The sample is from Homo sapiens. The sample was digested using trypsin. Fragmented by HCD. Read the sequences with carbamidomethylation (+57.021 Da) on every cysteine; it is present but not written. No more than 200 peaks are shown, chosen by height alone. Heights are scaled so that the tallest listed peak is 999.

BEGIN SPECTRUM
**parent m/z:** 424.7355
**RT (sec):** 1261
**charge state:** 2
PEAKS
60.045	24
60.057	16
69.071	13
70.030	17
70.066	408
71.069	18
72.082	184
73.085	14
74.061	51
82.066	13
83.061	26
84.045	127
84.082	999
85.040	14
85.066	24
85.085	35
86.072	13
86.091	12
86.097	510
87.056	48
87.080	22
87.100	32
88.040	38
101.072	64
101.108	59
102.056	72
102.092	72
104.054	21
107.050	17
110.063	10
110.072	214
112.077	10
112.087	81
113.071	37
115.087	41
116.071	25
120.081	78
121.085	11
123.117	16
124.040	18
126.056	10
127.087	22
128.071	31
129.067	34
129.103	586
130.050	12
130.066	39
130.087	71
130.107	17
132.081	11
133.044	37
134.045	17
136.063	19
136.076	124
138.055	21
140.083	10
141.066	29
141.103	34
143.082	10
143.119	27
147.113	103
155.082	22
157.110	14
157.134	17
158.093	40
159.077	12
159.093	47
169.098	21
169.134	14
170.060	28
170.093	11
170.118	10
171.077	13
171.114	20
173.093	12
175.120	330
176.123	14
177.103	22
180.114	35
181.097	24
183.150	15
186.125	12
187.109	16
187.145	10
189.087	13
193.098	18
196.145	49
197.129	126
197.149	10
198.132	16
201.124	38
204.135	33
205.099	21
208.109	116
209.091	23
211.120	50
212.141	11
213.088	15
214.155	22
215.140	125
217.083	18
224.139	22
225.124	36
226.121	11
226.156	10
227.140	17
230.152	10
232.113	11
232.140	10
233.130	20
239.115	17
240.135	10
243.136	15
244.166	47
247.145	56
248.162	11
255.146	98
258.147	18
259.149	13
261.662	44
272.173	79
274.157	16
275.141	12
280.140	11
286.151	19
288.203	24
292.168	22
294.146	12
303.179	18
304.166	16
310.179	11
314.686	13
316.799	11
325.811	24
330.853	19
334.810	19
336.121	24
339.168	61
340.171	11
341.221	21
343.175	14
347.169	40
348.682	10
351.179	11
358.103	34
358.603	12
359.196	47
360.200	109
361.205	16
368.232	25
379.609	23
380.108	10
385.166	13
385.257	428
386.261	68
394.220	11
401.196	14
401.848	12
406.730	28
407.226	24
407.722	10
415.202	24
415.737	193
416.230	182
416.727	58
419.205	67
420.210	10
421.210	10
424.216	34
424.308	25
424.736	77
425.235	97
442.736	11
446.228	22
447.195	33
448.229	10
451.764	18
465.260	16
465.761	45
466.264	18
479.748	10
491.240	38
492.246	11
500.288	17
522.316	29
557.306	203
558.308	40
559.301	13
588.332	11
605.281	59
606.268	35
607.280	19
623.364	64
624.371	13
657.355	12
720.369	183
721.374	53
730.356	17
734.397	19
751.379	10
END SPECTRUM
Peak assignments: y1 175.120, y2 272.173, y3 385.257, y4 500.288, y5 557.306, y6 720.369, b2 292.168, y1-H2O 157.110, y1-NH3 158.093, y2-NH3 255.146, y3-NH3 368.232, b2-H2O 274.157, b2-NH3 275.141, a1 101.108, precursor++ 424.736, int(YGD) 336.121, immonium P 70.066, immonium K-NH3 84.082, immonium L/I 86.097, immonium D 88.040, immonium R-NH3 112.087, immonium Y 136.076, immonium P 13C 71.069, immonium K-NH3 13C 85.085, immonium L/I 13C 87.100, y1 13C 176.123, y3 13C 386.261, y5 13C 558.308, y6 13C 721.374
Suggested sequence: KYGDIPR - 98%
PTMs: none; Elemental formula: C38H61N11O11; Monoisotopic mass: 847.4552 Da; Precursor mass error: +1.5 ppm; Matched intensity: 41%; Bond coverage: 6 of 6; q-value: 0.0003; Species: Homo sapiens; Order taken from the database: none